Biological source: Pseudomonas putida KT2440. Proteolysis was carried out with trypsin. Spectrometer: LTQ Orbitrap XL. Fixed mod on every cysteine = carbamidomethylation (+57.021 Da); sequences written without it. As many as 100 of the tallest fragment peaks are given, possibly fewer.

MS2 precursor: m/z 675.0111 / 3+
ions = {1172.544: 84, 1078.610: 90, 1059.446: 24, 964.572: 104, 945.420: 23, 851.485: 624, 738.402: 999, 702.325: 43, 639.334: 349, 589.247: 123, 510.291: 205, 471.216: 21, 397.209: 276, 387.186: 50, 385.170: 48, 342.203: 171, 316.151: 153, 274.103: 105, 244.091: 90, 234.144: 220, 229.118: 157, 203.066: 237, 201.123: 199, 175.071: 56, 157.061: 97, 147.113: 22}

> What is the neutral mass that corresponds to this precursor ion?
2022.011 Da [(m/z − 1.00728) × 3].

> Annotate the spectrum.
y1 (147.113), y2 (234.144), y3 (397.209), y4 (510.291), y5 (639.334), y6 (738.402), y7 (851.485), y8 (964.572), y9 (1078.610), b2 (203.066), b3 (316.151), b6 (589.247), b7 (702.325), b9 (945.420), b10 (1059.446), b11 (1172.544), b4-H2O (385.170), a2 (175.071), internal LS (201.123), internal DL (229.118), internal NE (244.091), internal SAD (274.103), internal IVE (342.203), internal DLSA (387.186), internal INEN (471.216)

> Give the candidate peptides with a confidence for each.
SDLSADINENLIVELYSK
Confidence: near certain, 99%
Next best: -

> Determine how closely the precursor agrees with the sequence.
theoretical_mz=675.0125; error=-2.1 ppm.

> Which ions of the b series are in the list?
b2, b3, b6, b7, b9, b10 and b11.